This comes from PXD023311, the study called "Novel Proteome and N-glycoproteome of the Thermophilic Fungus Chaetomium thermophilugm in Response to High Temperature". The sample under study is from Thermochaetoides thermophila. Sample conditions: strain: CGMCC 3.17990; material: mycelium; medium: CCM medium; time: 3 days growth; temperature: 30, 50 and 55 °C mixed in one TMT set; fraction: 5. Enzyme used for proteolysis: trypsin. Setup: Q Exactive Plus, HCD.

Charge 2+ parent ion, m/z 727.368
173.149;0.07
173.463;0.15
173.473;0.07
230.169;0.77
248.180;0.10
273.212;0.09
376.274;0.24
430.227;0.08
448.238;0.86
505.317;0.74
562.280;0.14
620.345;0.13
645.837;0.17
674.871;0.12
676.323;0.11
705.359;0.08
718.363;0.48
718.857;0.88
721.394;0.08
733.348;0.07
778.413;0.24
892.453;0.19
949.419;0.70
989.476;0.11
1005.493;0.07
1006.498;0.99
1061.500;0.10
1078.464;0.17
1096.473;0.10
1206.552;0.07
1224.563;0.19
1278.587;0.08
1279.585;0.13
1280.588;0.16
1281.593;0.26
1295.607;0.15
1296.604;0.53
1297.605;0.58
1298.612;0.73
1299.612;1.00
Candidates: {"[+229.1629]-W[+31.9898]NNGTDEK[+229.1629]": 0.90}
PTMs: a TMT 6/10/11-plex tag on the N-terminus, dioxidation on W1 and a TMT 6/10/11-plex tag on K8
Molecular formula: C56[13C]8H98N14[15N]2O22
Calculated monoisotopic mass: 1452.7251 Da
Bonds covered: 7 of 7
Protein match: ATP synthase subunit alpha (CTHT_0073120, G0SHR7)
Protein positions: 230-237
Precursor neutral mass: 1452.721 Da
Fragment ions:
173.149;0.07 (?)
173.463;0.15 (?)
173.473;0.07 (?)
230.169;0.77 (cleaved tag)
248.180;0.10 (?)
273.212;0.09 (?)
376.274;0.24 (y1)
430.227;0.08 (?)
448.238;0.86 (b1)
505.317;0.74 (y2)
562.280;0.14 (b2)
620.345;0.13 (y3)
645.837;0.17 (?)
674.871;0.12 (?)
676.323;0.11 (b3)
705.359;0.08 (?)
718.363;0.48 (p-H2O++)
718.857;0.88 (p-NH3++)
721.394;0.08 (y4)
733.348;0.07 (b4)
778.413;0.24 (y5)
892.453;0.19 (y6)
949.419;0.70 (b6)
989.476;0.11 (y7-NH3)
1005.493;0.07 (?)
1006.498;0.99 (y7)
1061.500;0.10 (?)
1078.464;0.17 (b7)
1096.473;0.10 (?)
1206.552;0.07 (?)
1224.563;0.19 (?)
1278.587;0.08 (?)
1279.585;0.13 (?)
1280.588;0.16 (?)
1281.593;0.26 (?)
1295.607;0.15 (?)
1296.604;0.53 (?)
1297.605;0.58 (?)
1298.612;0.73 (?)
1299.612;1.00 (?)